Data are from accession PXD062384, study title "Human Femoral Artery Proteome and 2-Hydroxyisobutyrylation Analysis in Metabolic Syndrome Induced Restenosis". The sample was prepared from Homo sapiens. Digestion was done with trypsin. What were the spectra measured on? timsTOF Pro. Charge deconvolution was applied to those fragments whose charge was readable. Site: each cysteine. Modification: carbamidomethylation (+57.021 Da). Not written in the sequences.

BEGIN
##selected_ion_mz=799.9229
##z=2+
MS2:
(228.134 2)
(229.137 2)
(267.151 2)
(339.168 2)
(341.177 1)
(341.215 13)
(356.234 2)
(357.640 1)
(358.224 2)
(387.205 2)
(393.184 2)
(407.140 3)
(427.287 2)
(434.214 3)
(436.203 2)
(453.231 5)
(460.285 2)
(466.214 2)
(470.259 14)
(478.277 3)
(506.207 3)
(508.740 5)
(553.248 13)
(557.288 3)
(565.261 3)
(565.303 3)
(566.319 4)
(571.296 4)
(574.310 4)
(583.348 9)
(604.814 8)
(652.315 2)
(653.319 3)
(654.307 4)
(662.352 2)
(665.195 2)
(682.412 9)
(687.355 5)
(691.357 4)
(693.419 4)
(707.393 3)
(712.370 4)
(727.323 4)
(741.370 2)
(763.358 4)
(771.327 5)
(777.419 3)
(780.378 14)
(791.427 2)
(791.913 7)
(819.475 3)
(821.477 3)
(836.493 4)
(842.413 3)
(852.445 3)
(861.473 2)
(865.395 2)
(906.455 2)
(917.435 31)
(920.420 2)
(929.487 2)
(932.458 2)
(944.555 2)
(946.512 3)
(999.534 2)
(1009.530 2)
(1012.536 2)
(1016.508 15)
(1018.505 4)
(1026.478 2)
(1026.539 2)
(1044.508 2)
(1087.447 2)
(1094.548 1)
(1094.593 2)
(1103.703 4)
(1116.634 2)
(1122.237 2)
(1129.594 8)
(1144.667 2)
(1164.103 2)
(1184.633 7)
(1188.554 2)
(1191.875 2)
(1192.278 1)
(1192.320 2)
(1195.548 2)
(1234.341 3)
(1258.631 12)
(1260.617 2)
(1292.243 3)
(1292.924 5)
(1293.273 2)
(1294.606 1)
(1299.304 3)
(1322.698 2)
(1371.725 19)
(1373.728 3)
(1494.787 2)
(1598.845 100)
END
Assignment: NIIELVHQVSMGMK
Match confidence: confident
PTMs: none; Monoisotopic mass: 1597.8320 Da; Precursor error: -0.5 ppm; Matched intensity: 58%; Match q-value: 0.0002; Observed mass: 1597.831 Da; Stretches of unproven order: N1-I2, M11-K14
Peak identities: b2 at 228.134; b3 at 341.215; int SMGM at 407.140; b4-NH3 at 453.231; y4 at 466.214; b4 at 470.259; int LVHQ at 478.277; y5 at 553.248; y10^2 at 565.303; b5-NH3 at 566.319; b5 at 583.348; y6 at 652.315; b6 at 682.412; y7-NH3 at 763.358; y7 at 780.378; b7 at 819.475; y8 at 917.435; y9 at 1016.508; y10 at 1129.594; y11 at 1258.631; y12 at 1371.725; prec at 1598.845